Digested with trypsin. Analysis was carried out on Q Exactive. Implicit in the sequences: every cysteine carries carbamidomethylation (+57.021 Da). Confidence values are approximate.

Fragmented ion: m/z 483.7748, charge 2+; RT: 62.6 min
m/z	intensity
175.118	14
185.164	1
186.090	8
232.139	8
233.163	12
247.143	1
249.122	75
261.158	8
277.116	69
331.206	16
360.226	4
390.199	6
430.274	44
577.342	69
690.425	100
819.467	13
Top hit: FELFVVGR (0.99)
Mass error: +1.6 ppm; Cleavages seen: 7 of 7; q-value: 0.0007; Observed mass: 965.535 Da; Order taken from the database: none
Peak identities: 175.12 -> y1, 232.14 -> y2, 233.16 -> int LF-CO, 247.14 -> int FV, 249.12 -> a2, 261.16 -> int LF, 277.12 -> b2, 331.21 -> y3, 360.23 -> int LFV, 390.20 -> b3, 430.27 -> y4, 577.34 -> y5, 690.43 -> y6, 819.47 -> y7